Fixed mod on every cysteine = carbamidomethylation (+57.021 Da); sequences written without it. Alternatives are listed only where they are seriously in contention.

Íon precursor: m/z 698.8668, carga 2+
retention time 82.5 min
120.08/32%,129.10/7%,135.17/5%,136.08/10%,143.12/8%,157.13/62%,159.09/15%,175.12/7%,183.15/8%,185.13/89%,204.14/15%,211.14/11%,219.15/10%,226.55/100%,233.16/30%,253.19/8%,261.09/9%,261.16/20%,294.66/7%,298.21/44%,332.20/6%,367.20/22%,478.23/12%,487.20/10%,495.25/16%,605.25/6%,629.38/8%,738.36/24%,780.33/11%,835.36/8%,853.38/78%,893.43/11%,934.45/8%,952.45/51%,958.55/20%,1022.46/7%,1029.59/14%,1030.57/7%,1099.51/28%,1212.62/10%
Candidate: ALLFVN[Deamidated]GWQYGK (high)
Chemical formula: C68H97N15O17
Bond coverage: 8 of 11
From protein: beta-galactosidase (FOMPIDRAFT_1152995, S8EYH2)
Precursor neutral mass: 1395.719 Da
Order taken from the database: A1-L2, G7-W8, G11-K12
Peak annotations: 120.08 (imm(F)) | 129.10 (y1-H2O) | 136.08 (imm(Y)) | 157.13 (a2) | 159.09 (imm(W)) | 185.13 (b2) | 204.14 (y2) | 233.16 (int LF-CO) | 261.16 (int LF) | 298.21 (b3) | 367.20 (y3) | 478.23 (y4-NH3) | 495.25 (y4) | 738.36 (y6) | 853.38 (y7) | 952.45 (y8) | 1099.51 (y9) | 1212.62 (y10)

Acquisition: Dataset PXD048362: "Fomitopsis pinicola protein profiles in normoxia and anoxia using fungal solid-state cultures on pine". The biological material was derived from Fomitopsis pinicola. Cleavage enzyme: trypsin. MS/MS acquired on Orbitrap Exploris 480.